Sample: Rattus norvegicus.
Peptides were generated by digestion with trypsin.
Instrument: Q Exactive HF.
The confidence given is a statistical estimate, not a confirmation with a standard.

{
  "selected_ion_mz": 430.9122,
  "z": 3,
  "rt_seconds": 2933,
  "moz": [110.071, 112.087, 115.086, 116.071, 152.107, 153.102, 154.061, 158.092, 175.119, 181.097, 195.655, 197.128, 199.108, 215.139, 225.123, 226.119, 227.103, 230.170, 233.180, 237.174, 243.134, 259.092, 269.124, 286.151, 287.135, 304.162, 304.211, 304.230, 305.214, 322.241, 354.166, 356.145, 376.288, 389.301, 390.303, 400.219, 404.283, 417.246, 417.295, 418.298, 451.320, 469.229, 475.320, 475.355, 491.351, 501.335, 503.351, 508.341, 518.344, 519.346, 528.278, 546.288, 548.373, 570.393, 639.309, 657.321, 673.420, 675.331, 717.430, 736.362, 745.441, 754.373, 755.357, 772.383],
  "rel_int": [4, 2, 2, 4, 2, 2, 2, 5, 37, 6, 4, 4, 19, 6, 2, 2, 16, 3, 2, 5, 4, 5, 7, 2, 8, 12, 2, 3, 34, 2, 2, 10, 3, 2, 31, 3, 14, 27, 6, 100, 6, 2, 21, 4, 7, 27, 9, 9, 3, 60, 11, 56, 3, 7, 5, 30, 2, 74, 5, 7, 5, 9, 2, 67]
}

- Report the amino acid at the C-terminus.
  Arginine [R].

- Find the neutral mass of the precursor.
  Mass (neutral) 1289.715 Da, computed as (m/z − 1.00728) × 3.

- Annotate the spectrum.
  175.119 → y1
304.162 → y2
417.246 → y3
546.288 → y4
675.331 → y5
772.383 → y6
418.298 → b1
519.346 → b2
745.441 → b4
158.092 → y1-17
286.151 → y2-18
287.135 → y2-17
400.219 → y3-17
528.278 → y4-18
657.321 → y5-18
754.373 → y6-18
755.357 → y6-17
501.335 → b2-18
390.303 → a1
491.351 → a2
181.097 → int. TP-18
199.108 → int. TP
215.139 → int. EI-28
225.123 → int. EI-18
227.103 → int. PE
243.134 → int. EI
259.092 → int. EE
356.145 → int. PEE
469.229 → int. PEEI
112.087 → Imm-R-17
305.214 → intact tag

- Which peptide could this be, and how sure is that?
  [TMTpro]-LTPEEIER
Probability: 99%

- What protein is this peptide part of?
  Endoplasmic reticulum chaperone BiP (Hspa5, P06761), residues 533 to 540.

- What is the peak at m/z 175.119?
  m/z 175.119 is assigned as y1, that is, the last residue (R), charge 1+.

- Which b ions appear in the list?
  b1, b2 and b4.

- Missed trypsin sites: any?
  Missed sites: 0.